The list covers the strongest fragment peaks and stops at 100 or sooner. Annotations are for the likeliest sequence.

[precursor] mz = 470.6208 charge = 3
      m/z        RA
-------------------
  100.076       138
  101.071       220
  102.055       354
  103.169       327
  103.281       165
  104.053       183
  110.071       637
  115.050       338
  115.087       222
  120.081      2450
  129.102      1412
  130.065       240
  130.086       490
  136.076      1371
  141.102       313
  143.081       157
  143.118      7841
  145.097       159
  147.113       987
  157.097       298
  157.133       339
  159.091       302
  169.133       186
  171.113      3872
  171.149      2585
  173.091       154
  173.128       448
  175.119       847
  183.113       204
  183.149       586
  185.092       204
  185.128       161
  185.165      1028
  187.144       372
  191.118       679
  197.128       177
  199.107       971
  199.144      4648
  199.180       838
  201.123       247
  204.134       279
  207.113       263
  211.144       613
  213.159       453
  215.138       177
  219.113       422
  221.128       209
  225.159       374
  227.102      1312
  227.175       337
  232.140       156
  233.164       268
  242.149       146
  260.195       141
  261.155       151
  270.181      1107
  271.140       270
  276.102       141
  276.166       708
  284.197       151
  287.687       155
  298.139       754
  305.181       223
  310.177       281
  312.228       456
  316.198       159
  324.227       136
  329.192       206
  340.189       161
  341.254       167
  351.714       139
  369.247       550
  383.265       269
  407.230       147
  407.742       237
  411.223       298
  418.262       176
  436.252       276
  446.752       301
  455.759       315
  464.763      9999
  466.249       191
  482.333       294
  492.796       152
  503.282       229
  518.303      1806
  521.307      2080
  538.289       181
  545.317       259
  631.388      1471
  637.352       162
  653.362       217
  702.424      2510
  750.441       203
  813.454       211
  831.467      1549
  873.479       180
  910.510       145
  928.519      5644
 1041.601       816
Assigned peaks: Imm-E (102.055), a2 (143.118), internal AL-CO (157.133), b2 (171.113), internal VV-CO (171.149), y1 (175.119), internal LP-CO (183.149), internal AL (185.128), internal VL-CO (185.165), internal PE-CO (199.107), internal VV (199.144), internal LP (211.144), internal VL (213.159), internal PE (227.102), b3 (270.181), y2 (276.166), internal PEA (298.139), internal VVL (312.228), y4++ (316.198), a4 (341.254), y5++ (351.714), b4 (369.247), y6-H2O++ (407.230), internal LPEA (411.223), y7-H2O++ (455.759), y7++ (464.763), b5 (482.333), y3 (518.303), y8++ (521.307), y4 (631.388), internal PEALK[+114.0429] (653.362), y5 (702.424), y6-H2O (813.454), y6 (831.467), y7-H2O (910.510), y7 (928.519), y8 (1041.601)
Proposed peptides:
- AVVVLPEALK[+114.0429]TR [secure, 99%]
Modified residues: a diglycine remnant of ubiquitin on K10 | Chemical formula: C63H112N18O18 | Theoretical neutral mass: 1408.8402 Da | Mass error: +0.3 ppm | Matched intensity: 73% | Order not fixed by the main ion series: A1-V2

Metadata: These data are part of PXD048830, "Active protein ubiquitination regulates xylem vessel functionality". Derived from Arabidopsis thaliana. Recorded for this sample: material: seedling; treatment: dexamethasone (DEX); dose: 10 uM; time: 6 h; medium: Murashige and Skoog medium; extract: ubiquitin remnant (K-ε-GG) peptide immunoprecipitation. The protease here was trypsin. Mass spectrometer Q Exactive Plus, fragmentation HCD.